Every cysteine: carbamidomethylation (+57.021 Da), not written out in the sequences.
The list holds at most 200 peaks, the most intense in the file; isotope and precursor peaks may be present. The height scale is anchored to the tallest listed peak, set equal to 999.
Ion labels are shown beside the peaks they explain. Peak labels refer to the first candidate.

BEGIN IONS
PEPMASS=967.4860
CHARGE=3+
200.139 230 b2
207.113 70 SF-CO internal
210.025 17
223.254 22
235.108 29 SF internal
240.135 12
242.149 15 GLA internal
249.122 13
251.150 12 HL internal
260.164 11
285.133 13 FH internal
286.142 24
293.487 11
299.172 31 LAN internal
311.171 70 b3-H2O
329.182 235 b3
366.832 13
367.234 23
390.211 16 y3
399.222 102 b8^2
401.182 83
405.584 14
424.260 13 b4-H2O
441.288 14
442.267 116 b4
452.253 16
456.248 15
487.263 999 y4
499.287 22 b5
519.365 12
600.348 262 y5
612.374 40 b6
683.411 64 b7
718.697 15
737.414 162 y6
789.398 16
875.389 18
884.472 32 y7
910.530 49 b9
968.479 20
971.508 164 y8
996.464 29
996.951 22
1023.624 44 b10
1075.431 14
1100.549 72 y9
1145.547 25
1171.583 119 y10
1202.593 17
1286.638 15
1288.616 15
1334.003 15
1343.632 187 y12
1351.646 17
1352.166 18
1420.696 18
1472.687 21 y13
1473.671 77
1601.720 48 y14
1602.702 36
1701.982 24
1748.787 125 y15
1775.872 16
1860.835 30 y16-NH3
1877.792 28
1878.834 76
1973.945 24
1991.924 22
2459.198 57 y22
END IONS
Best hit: AKEIGLANIIEFEEGDAESFHLPSQR - 0.99
PTMs: none; Chemical formula: C128H198N34O43; Intensity explained: 80%; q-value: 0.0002; Neutral mass: 2899.436 Da; Stretches of unproven order: A1-K2, G15-D16, S24-R26

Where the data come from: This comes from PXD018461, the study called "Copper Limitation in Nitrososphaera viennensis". Organism(s): Nitrososphaera viennensis EN76. Sample conditions: strain: EN76; material: cells; treatment: copper limitation (TETA chelator); time: 13 days; extract: TRIzol protein extract. Digestion was done with trypsin. Instrument for these spectra: Q Exactive Plus. Peaks come from MaxQuant's processed lists, in which most multiply charged fragments are given as 1+.